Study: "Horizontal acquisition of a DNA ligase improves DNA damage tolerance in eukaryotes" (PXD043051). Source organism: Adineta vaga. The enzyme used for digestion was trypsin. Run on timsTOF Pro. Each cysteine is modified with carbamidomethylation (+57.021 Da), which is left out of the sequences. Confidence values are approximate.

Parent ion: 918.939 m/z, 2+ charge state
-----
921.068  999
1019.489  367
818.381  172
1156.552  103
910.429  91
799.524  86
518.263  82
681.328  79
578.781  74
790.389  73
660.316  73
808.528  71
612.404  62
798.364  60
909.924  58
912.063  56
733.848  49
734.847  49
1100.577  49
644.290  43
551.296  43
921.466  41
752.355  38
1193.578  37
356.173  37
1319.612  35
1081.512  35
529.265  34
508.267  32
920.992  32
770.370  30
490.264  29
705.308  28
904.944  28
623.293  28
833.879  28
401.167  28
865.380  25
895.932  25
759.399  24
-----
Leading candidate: GLAEFYHPNQEYNVR (confident)
Matched intensity: 42%
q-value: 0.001
Order not shown by the fragments: G1-L2, P8-E11, Y12-R15
Peak labels: y4+ at 551.296 | y8+ at 1019.489 | y9+ at 1156.552 | y9++ at 578.781 | y10+ at 1319.612 | y10++ at 660.316 | y11++ at 733.848 | y12++ at 798.364 | y13++ at 833.879 | b5+ at 518.263 | b6+ at 681.328 | b7+ at 818.381 | y6-H2O+ at 790.389 | a5+ at 490.264 | p-H2O++ at 909.924 | p-NH3++ at 910.429